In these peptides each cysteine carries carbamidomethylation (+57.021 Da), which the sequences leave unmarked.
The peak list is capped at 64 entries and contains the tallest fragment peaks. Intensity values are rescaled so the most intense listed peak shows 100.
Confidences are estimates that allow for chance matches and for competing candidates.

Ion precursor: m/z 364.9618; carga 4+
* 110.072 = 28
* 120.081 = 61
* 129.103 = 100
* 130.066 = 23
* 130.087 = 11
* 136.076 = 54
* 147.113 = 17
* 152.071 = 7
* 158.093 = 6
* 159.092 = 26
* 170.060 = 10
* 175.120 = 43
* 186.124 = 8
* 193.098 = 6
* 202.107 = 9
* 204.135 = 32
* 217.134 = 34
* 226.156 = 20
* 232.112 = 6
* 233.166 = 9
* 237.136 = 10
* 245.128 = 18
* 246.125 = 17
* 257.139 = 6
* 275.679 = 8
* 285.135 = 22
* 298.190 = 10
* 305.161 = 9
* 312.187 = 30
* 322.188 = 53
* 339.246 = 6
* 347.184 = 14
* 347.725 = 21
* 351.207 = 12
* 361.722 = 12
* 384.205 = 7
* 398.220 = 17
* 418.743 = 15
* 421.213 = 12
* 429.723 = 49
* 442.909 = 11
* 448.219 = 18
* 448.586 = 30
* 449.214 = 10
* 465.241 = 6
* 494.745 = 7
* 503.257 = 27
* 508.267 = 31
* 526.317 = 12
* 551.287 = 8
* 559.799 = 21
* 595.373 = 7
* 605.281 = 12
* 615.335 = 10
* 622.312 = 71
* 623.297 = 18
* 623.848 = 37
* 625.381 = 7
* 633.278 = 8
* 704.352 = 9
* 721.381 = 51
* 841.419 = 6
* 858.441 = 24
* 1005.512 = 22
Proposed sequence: LPKIFHVNWFR - confident, 99%
Molecular formula: C73H105N19O13 | Mass error: +2.9 ppm | Matched intensity: 58% | Cleavages seen: 10 of 10 | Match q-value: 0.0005 | Protein: Phosphoenolpyruvate carboxykinase, cytosolic [GTP] (PCK1, P35558) | Protein's organism: Homo sapiens | Order taken from the database: none
Peak annotations:
* 110.072 = 28 (Imm-H)
* 120.081 = 61 (Imm-F)
* 129.103 = 100 (unassigned)
* 130.066 = 23 (unassigned)
* 130.087 = 11 (unassigned)
* 136.076 = 54 (unassigned)
* 147.113 = 17 (unassigned)
* 152.071 = 7 (unassigned)
* 158.093 = 6 (y1-NH3)
* 159.092 = 26 (Imm-W)
* 170.060 = 10 (unassigned)
* 175.120 = 43 (y1)
* 186.124 = 8 (unassigned)
* 193.098 = 6 (unassigned)
* 202.107 = 9 (unassigned)
* 204.135 = 32 (unassigned)
* 217.134 = 34 (unassigned)
* 226.156 = 20 (internal-PK)
* 232.112 = 6 (unassigned)
* 233.166 = 9 (unassigned)
* 237.136 = 10 (internal-HV)
* 245.128 = 18 (unassigned)
* 246.125 = 17 (y3-NH3^2)
* 257.139 = 6 (internal-FH-CO)
* 275.679 = 8 (unassigned)
* 285.135 = 22 (internal-FH)
* 298.190 = 10 (unassigned)
* 305.161 = 9 (y2-NH3)
* 312.187 = 30 (unassigned)
* 322.188 = 53 (y2)
* 339.246 = 6 (unassigned)
* 347.184 = 14 (unassigned)
* 347.725 = 21 (unassigned)
* 351.207 = 12 (unassigned)
* 361.722 = 12 (unassigned)
* 384.205 = 7 (internal-FHV)
* 398.220 = 17 (internal-IFH)
* 418.743 = 15 (unassigned)
* 421.213 = 12 (y6-NH3^2)
* 429.723 = 49 (y6^2)
* 442.909 = 11 (unassigned)
* 448.219 = 18 (unassigned)
* 448.586 = 30 (y10^3)
* 449.214 = 10 (unassigned)
* 465.241 = 6 (unassigned)
* 494.745 = 7 (y7-NH3^2)
* 503.257 = 27 (y7^2)
* 508.267 = 31 (y3)
* 526.317 = 12 (internal-KIFH)
* 551.287 = 8 (y8-NH3^2)
* 559.799 = 21 (y8^2)
* 595.373 = 7 (unassigned)
* 605.281 = 12 (y4-NH3)
* 615.335 = 10 (y9-NH3^2)
* 622.312 = 71 (y4)
* 623.297 = 18 (unassigned)
* 623.848 = 37 (y9^2)
* 625.381 = 7 (unassigned)
* 633.278 = 8 (unassigned)
* 704.352 = 9 (y5-NH3)
* 721.381 = 51 (y5)
* 841.419 = 6 (y6-NH3)
* 858.441 = 24 (y6)
* 1005.512 = 22 (y7)

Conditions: The biological material was derived from Homo sapiens. Cleavage enzyme: trypsin. Measured on Q Exactive (HCD).